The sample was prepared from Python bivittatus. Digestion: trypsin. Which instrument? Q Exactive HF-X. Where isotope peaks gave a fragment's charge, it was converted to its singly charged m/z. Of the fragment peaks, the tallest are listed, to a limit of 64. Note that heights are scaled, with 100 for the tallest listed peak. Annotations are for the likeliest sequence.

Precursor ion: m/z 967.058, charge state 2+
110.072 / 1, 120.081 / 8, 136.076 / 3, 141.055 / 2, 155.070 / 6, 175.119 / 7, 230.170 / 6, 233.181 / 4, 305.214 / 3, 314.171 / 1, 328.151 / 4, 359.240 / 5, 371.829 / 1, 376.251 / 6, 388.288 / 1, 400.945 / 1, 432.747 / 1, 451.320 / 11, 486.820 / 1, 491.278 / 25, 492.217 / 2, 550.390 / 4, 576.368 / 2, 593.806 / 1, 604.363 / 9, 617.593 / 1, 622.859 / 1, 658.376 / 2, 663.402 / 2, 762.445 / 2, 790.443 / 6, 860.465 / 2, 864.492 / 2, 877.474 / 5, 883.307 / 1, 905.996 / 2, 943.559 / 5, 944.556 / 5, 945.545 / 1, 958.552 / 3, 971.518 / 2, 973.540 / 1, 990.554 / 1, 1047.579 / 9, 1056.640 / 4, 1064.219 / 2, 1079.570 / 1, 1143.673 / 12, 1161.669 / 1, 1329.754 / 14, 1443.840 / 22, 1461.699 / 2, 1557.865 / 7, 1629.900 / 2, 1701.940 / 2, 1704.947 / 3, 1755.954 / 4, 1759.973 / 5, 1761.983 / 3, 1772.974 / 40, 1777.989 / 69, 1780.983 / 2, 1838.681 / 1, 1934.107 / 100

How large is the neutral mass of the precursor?
Mass (neutral) 1932.101 Da, computed as (m/z − 1.00728) × 2.

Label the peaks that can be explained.
491.278 = b2, 1329.754 = y12, 1143.673 = y11, 604.363 = b3, 1047.579 = b7, 175.119 = y1, 1557.865 = y14, 376.251 = b1, 790.443 = b4, 944.556 = y9 isotope, 359.240 = y3, 877.474 = b5, 943.559 = y9, 1056.640 = y10, 958.552 = p-NH3++, 305.214 = tag ion, 762.445 = a4, 576.368 = a3, 314.171 = int. AIE, 990.554 = b6

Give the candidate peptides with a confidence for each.
#1 [TMTpro]-ADIWSLGITAIELAR 99%

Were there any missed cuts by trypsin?
Missed sites: 0.

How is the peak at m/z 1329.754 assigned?
The ion y12 gives the peak at m/z 1329.754; it corresponds to the last 12 residues (WSLGITAIELAR), charge 1+.

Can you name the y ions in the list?
y1, y3, y9, y10, y11, y12 and y14.